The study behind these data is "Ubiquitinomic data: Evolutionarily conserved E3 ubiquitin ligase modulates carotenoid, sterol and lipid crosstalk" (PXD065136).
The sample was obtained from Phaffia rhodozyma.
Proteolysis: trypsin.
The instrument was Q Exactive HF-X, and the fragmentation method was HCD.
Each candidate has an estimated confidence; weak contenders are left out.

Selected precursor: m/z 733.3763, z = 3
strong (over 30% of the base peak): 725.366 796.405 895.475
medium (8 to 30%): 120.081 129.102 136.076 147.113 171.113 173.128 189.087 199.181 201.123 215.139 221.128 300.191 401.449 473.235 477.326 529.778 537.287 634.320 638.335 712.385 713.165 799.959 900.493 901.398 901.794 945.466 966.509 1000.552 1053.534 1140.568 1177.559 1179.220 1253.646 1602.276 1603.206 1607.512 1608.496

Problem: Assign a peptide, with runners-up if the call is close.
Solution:
  STSSVQNQLLSSAVASTSTTTK	99%

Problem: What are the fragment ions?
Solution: 129.10 = y1-18, 147.11 = y1, 171.11 = internal AV, 173.13 = internal LS-28, 189.09 = b2, 201.12 = internal LS, 537.29 = y5, 638.34 = y6, 725.37 = y7, 796.41 = y8, 895.48 = y9, 945.47 = b9, 966.51 = y10, 1053.53 = y11, 1140.57 = y12, 1253.65 = y13